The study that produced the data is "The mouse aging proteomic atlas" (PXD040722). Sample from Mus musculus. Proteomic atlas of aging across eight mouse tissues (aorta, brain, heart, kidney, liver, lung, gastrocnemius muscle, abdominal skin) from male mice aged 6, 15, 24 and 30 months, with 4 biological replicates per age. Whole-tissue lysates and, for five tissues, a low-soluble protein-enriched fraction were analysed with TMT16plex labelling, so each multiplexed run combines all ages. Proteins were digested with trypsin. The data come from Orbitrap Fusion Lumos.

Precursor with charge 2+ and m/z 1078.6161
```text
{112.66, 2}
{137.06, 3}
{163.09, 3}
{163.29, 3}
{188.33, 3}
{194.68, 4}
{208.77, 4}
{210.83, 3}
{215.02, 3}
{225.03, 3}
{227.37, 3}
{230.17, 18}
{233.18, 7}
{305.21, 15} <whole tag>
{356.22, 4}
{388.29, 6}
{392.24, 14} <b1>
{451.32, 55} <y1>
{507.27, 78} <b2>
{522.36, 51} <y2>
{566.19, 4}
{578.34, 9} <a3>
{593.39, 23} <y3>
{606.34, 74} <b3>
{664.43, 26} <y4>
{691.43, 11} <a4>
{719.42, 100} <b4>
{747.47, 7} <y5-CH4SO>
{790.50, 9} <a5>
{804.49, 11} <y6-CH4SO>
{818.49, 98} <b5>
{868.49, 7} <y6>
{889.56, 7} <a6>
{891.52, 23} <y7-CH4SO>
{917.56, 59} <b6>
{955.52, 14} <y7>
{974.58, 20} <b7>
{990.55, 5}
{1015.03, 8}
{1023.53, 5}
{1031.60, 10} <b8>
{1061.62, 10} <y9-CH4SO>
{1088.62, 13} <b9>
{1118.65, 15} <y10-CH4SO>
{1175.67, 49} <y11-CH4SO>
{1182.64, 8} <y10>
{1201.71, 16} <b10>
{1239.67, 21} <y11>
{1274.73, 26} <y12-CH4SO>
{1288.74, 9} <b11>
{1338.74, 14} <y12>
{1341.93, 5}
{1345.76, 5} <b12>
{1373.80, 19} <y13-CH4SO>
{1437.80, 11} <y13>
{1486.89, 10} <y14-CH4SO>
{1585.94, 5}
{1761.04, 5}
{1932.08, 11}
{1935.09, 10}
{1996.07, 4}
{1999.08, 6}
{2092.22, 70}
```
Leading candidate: (+304.21)-SDVIVVGGGISGM(+15.99)AAAK(+304.21)
Probability correct: 0.99
Mods: a TMTpro tag on the N-terminus, oxidation on M13 and a TMTpro tag on K17 | Chemical formula: C81[13C]14H164N20[15N]4O29S | Error: +0.4 ppm | Share of listed intensity explained: 82% | Protein: Amine oxidase [flavin-containing] B (Maob, Q8BW75) | Residues whose order the peaks leave open: none